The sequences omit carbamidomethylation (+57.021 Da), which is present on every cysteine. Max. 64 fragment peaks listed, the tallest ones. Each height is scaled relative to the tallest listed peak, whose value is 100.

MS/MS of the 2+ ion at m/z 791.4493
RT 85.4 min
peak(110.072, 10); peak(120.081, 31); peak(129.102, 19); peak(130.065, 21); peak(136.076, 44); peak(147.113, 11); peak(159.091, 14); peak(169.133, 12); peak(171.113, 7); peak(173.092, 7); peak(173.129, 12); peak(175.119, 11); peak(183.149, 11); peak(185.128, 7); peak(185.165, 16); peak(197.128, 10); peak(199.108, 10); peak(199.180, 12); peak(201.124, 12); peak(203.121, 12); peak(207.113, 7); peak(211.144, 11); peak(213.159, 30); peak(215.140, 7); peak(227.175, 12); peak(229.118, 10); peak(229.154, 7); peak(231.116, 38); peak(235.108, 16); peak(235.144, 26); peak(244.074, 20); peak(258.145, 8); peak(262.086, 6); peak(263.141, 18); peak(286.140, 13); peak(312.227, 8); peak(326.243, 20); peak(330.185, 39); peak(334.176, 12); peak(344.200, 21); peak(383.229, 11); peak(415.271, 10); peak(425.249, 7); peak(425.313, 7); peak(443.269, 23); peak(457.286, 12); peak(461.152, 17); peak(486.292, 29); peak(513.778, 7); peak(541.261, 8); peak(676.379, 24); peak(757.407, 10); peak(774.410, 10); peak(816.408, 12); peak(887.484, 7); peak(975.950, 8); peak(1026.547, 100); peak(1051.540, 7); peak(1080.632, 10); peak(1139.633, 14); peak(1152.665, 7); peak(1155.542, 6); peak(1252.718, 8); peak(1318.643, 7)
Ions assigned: 147.113 [y1], 486.292 [y4], 816.408 [y8], 1026.547 [y10], 513.778 [y10^2], 1139.633 [y11], 1252.718 [y12], 231.116 [b2], 330.185 [b3], 443.269 [b4], 129.102 [y1-18], 258.145 [y2-18], 203.121 [a2], 415.271 [a4], 326.243 [int(VLL)], 344.200 [int(MVL)], 457.286 [int(MVLL)], 541.261 [int(PIGGSE)]
Top candidate: VMVLLPIGGSEPIEK 0.99
Chemical formula: C72H124N16O21S
Theoretical neutral mass: 1580.8848 Da
Intensity explained: 40%
Backbone bonds with an ion: 7 of 14
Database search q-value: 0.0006
Species: Giardia intestinalis
Precursor neutral mass: 1580.884 Da
Termini: one end was not made by the enzyme

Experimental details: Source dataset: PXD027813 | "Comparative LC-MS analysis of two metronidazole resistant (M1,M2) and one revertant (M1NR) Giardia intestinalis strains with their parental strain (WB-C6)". Source species: Giardia lamblia ATCC 50803. Trophozoites grown to 80% confluence in TYI-S-33, PBS-washed pellets lysed in octyl glucopyranoside/6 M urea, reduced, alkylated, on-filter trypsin digest; label-free 150 min C18 reversed-phase gradient on Q Exactive Plus Orbitrap. enzyme=trypsin. Acquired on Q Exactive Plus with HCD.